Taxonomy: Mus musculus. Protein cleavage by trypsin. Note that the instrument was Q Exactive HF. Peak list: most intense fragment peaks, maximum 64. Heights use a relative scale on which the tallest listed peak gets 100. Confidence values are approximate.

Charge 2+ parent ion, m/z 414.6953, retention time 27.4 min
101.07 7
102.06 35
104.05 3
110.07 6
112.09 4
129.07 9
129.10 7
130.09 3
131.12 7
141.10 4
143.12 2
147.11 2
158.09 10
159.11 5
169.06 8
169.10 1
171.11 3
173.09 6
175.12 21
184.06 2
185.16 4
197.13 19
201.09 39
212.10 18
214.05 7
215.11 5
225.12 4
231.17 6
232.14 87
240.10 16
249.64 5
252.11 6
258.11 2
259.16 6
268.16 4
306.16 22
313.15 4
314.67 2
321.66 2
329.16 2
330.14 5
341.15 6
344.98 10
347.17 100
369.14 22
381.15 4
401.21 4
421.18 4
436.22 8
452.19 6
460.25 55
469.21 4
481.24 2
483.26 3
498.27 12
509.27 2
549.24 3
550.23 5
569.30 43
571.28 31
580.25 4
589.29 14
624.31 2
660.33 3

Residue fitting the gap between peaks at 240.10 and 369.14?
Difference 129.04, in line with glutamate (E) (residue mass 129.04).

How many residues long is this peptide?
8 amino acid residues.

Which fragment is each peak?
y_1 +R = 175.12, y_2 +G = 232.14, y_3 +D = 347.17, y_4 +I = 460.25, y_5 +E = 589.29, y_6 +A = 660.33, b_2 +(-17.03)-QG = 169.06, b_3 +A = 240.10, b_4 +E = 369.14, y_1-NH3 = 158.09, y_2-NH3 = 215.11, y_3-H2O = 329.16, y_3-NH3 = 330.14, y_5-H2O = 571.28, y_6-H2O++ = 321.66, a_3 = 212.10, a_4 = 341.15, internal GA = 129.07, internal AE-CO = 173.09, internal AE = 201.09, internal GAE = 258.11, imm Q = 101.07, imm E = 102.06, imm R-NH3 = 112.09

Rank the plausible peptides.
1) (-17.03)-QGAEIDGR [very strong, 99%]

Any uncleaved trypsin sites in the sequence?
No, none.

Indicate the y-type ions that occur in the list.
y1, y2, y3, y4, y5 and y6.

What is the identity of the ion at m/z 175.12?
m/z 175.12 is y_1: the last residue (R), charge 1+.

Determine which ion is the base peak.
Assignment for m/z 347.17: y_3, i.e. the last 3 residues (DGR), charge 1+.